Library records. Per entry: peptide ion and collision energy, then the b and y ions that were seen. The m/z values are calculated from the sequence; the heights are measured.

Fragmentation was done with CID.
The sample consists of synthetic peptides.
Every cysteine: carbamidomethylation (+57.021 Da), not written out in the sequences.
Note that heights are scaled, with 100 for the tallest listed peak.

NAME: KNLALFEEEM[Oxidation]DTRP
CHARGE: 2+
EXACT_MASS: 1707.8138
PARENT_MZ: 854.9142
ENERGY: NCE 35
mz  relative abundance %  Annotation
243.145  1  b2
272.172  1  y2
356.229  5  b3
373.219  33  y3
427.266  5  b4
447.187  1  y7^2
473.256  2  b8^2
488.246  4  y4
540.350  12  b5
585.243  2  y9^2
611.295  6  b10^2
635.282  9  y5
677.303  1  y11^2
687.419  12  b6
719.332  2  b12^2
733.845  5  y12^2
764.324  15  y6
790.867  13  y13^2
797.383  100  b13^2
816.461  13  b7
893.367  10  y7
945.504  6  b8
1022.410  16  y8
1074.547  9  b9
1169.478  38  y9
1221.582  2  b10
1282.562  13  y10
1336.609  30  b11
1353.599  10  y11
1437.657  3  b12
1466.683  7  y12
1580.726  5  y13
1593.758  1  b13
//

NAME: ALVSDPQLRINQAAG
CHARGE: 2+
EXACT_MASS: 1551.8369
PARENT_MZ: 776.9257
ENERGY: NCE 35
mz  relative abundance %  Annotation
218.114  1  y3
284.197  2  b3
346.172  1  y4
365.204  1  y7^2
371.229  1  b4
460.215  3  y5
486.256  5  b5
534.301  2  y10^2
547.322  1  b10^2
573.299  2  y6
583.309  1  b6
591.815  1  y11^2
604.343  2  b11^2
635.331  3  y12^2
668.373  29  b12^2
684.865  8  y13^2
703.891  60  b13^2
711.367  2  b7
729.400  9  y7
739.410  100  b14^2
741.407  3  y14^2
824.451  7  b8
842.484  2  y8
970.543  1  y9
980.552  5  b9
1067.596  19  y10
1093.636  13  b10
1182.623  4  y11
1207.679  6  b11
1269.655  5  y12
1335.738  2  b12
1368.723  1  y13
1406.775  1  b13
//

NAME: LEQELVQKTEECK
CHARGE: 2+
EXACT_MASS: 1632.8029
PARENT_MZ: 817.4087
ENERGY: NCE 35
mz  relative abundance %  Annotation
243.134  6  b2
307.143  32  y2
371.193  20  b3
436.186  13  y3
461.719  1  y7^2
500.235  19  b4
511.253  2  y8^2
535.298  1  b9^2
565.229  20  y4
567.795  6  y9^2
613.319  21  b5
632.316  7  y10^2
664.341  2  b11^2
666.276  61  y5
696.345  69  y11^2
712.388  30  b6
744.356  3  b12^2
760.867  20  y12^2
794.371  65  y6
840.446  14  b7
922.430  75  y7
968.541  6  b8
1021.498  100  y8
1069.589  19  b9
1134.582  62  y9
1198.631  28  b10
1263.625  26  y10
1327.674  50  b11
1391.683  7  y11
1487.705  9  b12
1520.726  1  y12
//